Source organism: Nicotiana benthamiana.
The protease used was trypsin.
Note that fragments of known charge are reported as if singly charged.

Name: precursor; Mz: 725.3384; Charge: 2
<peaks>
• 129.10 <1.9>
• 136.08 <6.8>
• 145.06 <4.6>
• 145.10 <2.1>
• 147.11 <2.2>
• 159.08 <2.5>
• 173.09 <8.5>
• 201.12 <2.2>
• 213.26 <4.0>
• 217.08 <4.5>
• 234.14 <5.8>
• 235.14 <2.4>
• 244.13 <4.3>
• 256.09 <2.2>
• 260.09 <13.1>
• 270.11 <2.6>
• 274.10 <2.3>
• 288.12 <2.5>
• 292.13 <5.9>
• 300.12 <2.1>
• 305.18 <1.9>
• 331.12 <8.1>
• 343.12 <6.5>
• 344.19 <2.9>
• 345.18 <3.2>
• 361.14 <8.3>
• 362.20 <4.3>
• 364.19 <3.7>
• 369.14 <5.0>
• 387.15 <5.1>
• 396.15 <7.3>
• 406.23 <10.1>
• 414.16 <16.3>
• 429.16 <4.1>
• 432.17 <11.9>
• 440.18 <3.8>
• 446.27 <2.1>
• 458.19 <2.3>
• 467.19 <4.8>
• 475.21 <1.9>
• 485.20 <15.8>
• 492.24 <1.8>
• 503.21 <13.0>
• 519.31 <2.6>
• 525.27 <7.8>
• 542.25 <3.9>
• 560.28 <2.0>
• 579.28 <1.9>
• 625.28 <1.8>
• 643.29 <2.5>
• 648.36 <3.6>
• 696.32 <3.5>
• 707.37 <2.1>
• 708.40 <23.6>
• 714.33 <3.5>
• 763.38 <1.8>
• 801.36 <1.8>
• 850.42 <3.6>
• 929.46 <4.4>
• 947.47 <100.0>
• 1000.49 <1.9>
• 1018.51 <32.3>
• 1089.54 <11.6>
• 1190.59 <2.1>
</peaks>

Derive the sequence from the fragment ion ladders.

The precursor ion at m/z 725.3384 carries charge 2+, so its neutral mass is 1448.662 Da.

y ladder (C-terminus first), start = water + proton (19.018):
y1 147.11: +128.09 = K
y2 234.14: +87.03 = S
y3 305.18: +71.04 = A
y4 406.23: +101.05 = T
y5 519.31: +113.08 = L/I
y6 648.36: +129.05 = E
y7 763.38: +115.02 = D
y8 850.42: +87.04 = S
y9 947.47: +97.05 = P
y10 1018.51: +71.04 = A
y11 1089.54: +71.03 = A
y12 1190.59: +101.05 = T
MH+ exceeds the last y ion by 259.08, corresponding to possibly C(+57.02) + V, or M + Q

Starting from a proton (1.007), the b series reads from the N-terminus:
b2 145.06: +144.05 = possibly G + S
b3 260.09: +115.03 = D
b4 361.14: +101.05 = T
b5 432.17: +71.03 = A
b6 503.21: +71.04 = A

That gives [144.05 Da]DTAAPSDELTASK; these steps do not settle the rest. L = Leu or Ile.

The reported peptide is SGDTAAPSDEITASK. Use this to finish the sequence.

SG accounts for the 144.05 gap (calc. 144.053).
Peptide mass: 1448.663 Da (calculated).

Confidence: confident, 99%
Peak annotations: 147.11 -> y1 +K, 234.14 -> y2 +S, 305.18 -> y3 +A, 406.23 -> y4 +T, 519.31 -> y5 +I, 648.36 -> y6 +E, 763.38 -> y7 +D, 850.42 -> y8 +S, 947.47 -> y9 +P, 1018.51 -> y10 +A, 1089.54 -> y11 +A, 1190.59 -> y12 +T, 145.06 -> b2 +SG, 260.09 -> b3 +D, 361.14 -> b4 +T, 432.17 -> b5 +A, 503.21 -> b6 +A, 129.10 -> y1-H2O, 929.46 -> y9-H2O, 1000.49 -> y10-H2O, 343.12 -> b4-H2O, 414.16 -> b5-H2O, 485.20 -> b6-H2O, 475.21 -> a6, 145.10 -> int. TA-CO, 159.08 -> int. AS, 173.09 -> int. TA, 217.08 -> int. DT, 244.13 -> int. TAA, 256.09 -> int. GDT-H2O, 270.11 -> int. DTA-H2O, 274.10 -> int. GDT, 288.12 -> int. DTA, 300.12 -> int. PSD, 429.16 -> int. PSDE, 542.25 -> int. PSDEI, 643.29 -> int. PSDEIT